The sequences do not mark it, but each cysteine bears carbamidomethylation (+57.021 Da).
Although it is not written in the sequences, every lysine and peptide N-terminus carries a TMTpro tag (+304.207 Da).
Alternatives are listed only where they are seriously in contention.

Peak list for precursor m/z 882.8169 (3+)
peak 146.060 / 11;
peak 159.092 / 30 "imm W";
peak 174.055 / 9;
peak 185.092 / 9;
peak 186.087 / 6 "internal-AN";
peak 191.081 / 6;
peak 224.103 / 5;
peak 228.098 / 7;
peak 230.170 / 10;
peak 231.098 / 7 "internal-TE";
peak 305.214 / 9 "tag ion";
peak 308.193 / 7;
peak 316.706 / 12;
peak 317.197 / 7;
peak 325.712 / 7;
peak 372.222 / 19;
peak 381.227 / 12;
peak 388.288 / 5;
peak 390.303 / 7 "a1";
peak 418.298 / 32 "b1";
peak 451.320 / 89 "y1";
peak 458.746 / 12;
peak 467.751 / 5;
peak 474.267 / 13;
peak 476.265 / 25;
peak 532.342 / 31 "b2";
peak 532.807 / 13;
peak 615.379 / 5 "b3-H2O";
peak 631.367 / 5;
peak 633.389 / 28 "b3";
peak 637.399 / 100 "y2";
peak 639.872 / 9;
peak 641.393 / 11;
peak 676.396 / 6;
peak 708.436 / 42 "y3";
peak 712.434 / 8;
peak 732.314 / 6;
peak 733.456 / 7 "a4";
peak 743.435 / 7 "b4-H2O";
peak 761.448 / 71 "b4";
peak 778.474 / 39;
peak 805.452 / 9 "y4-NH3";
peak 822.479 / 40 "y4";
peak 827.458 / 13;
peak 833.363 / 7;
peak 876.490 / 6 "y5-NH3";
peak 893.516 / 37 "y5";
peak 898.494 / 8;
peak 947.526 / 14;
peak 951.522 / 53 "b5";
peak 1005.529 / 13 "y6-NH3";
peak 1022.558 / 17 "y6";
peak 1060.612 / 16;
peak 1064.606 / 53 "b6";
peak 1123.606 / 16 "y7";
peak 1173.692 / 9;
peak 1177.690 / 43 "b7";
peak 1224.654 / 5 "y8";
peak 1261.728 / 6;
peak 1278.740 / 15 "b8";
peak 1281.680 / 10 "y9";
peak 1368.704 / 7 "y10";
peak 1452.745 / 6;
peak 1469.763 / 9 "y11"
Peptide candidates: {"INTQW[Trp->Kynurenin]LLTSGTTEANAWK": "probable"}
Molecular formula: C106[13C]14H190N26[15N]4O36
Bonds covered: 17 of 17
Protein match: Streptavidin (P22629)
Location: 128-145
Species: Streptomyces avidinii
Observed mass: 2645.429 Da
Order not shown by the fragments: none

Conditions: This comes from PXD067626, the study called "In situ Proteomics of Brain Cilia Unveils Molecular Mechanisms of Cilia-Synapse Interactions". Species sampled: Mus musculus. The digest was prepared with trypsin. Fragmentation | HCD.